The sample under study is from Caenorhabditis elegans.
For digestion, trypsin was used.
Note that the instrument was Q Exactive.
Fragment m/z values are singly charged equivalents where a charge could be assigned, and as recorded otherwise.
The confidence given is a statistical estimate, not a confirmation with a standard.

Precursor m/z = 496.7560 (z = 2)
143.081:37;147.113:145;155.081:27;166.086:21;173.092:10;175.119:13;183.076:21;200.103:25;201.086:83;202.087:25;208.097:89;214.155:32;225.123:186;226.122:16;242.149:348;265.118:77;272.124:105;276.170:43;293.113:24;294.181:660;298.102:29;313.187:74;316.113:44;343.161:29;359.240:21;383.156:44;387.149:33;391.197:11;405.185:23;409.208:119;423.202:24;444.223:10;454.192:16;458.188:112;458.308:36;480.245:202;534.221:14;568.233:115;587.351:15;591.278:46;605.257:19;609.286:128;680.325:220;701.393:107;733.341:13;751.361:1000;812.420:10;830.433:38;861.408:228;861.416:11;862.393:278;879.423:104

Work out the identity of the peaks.
143.081 -> int(AA) | 147.113 -> y(1) | 173.092 -> int(AE-CO) | 183.076 -> int(AE-H2O) | 200.103 -> int(QA) | 201.086 -> int(AE) | 214.155 -> a(2) | 225.123 -> b(2)-NH3 | 242.149 -> b(2) | 272.124 -> int(AAE) | 276.170 -> y(2)-H2O | 294.181 -> y(2) | 298.102 -> int(EAD-H2O) | 313.187 -> b(3) | 316.113 -> int(EAD) | 343.161 -> int(AAEA) | 387.149 -> int(AEAD) | 391.197 -> y(3)-H2O | 409.208 -> y(3) | 480.245 -> y(4) | 591.278 -> y(5)-H2O | 609.286 -> y(5) | 680.325 -> y(6) | 751.361 -> y(7) | 861.408 -> y(8)-H2O | 862.393 -> y(8)-NH3 | 879.423 -> y(8)

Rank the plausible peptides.
IQAAEADFK (prob. 99%)